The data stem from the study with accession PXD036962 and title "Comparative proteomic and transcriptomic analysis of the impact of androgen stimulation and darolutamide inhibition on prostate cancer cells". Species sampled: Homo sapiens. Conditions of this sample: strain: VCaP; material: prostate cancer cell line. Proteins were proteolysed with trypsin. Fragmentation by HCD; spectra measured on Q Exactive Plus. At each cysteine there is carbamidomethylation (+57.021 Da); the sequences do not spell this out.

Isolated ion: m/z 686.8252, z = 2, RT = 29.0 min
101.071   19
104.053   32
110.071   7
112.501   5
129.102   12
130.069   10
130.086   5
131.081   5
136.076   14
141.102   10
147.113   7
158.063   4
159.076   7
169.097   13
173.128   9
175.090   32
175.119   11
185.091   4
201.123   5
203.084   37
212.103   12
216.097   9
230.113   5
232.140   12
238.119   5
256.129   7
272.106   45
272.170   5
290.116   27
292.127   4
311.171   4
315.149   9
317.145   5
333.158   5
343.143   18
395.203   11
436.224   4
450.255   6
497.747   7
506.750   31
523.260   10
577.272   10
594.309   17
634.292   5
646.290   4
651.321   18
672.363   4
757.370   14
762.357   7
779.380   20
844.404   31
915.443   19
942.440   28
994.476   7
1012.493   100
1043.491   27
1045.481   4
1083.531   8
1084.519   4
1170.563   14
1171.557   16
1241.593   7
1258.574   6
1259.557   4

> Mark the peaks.
y10 at 1012.493, b3-18 at 272.106, b2 at 203.084, M immonium at 104.053, a2 at 175.090, y10^2 at 506.750, y8 at 844.404, b3 at 290.116, y9 at 915.443, b4-18 at 343.143, y6 at 594.309, y12 13C at 1171.557, y7 at 757.370, y12 at 1170.563, Y immonium at 136.076, int(AP) at 169.097, y1-18 at 129.102, int(ASA-18) at 212.103, int(AP-28) at 141.102, y11 at 1083.531, y1 at 147.113, y10-18^2 at 497.747, int(AS) at 159.076, y10-18 at 994.476, y13 at 1241.593, int(SAP) at 256.129, y4 at 450.255, int(SAP-18) at 238.119, int(AS-28) at 131.081, int(ASA) at 230.113, y1-17 at 130.086

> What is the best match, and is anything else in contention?
MASAPASYGSTTTK
Confidence in the match: 99%

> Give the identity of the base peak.
The annotation at m/z 1012.493 is y10, which stands for the last 10 residues (PASYGSTTTK), charge 1+.